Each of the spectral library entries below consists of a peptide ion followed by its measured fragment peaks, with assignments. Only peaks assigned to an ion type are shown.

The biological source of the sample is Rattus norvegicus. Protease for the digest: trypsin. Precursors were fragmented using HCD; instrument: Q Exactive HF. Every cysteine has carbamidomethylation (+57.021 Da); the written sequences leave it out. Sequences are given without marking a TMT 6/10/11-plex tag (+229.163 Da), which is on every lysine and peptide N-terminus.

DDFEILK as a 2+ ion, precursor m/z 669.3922
102.0553 77 imm. E
120.0810 199 imm. F
230.1705 958 cleaved tag
345.1978 274 b1
376.2764 999 y1
460.2254 656 b2
489.3613 391 y2
602.4450 231 y3
607.2935 109 b3
731.4888 136 y4
736.3365 442 b4
849.4249 256 b5
878.5568 353 y5
962.5038 240 b6
993.5809 148 y6
Confidence: 99%

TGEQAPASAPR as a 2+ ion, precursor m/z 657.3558
112.0874 242 imm. R-NH3
175.1192 447 y1
230.1704 804 cleaved tag
255.1458 999 y2-NH3
272.1721 333 y2
303.2242 171 a1
326.1838 191 y3-NH3
331.2186 316 b1
343.2101 107 y3
388.2390 105 b2
517.2861 406 b3
598.3307 420 y6
645.3404 488 b4
648.3512 579 p-H2O 2+
669.3674 212 y7
716.3741 844 b5
797.4266 280 y8
953.4979 146 b8-H2O
971.5034 226 b8
983.4944 489 y10
1024.5234 103 b9-H2O
1042.5397 562 b9
Confidence: 99%

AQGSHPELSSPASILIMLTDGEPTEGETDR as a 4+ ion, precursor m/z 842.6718
104.0534 146 imm. M
175.1195 194 y1
230.1699 154 cleaved tag
525.2800 287 b8 2+
577.2614 169 y5
603.3101 130 b10-H2O 2+
612.3140 188 b10 2+
710.3791 155 b5
730.8713 923 b13-H2O 2+
739.8779 701 b13 2+
787.4131 660 b14-H2O 2+
796.4201 472 b14 2+
852.9618 542 b15 2+
853.4643 625 b15 2+ M+1
904.4014 999 y8
909.5030 168 b16 2+
1033.4363 114 y9
1090.4703 406 y10
1205.4944 231 y11
1306.5396 395 y12
1419.6279 104 y13
Confidence: 99%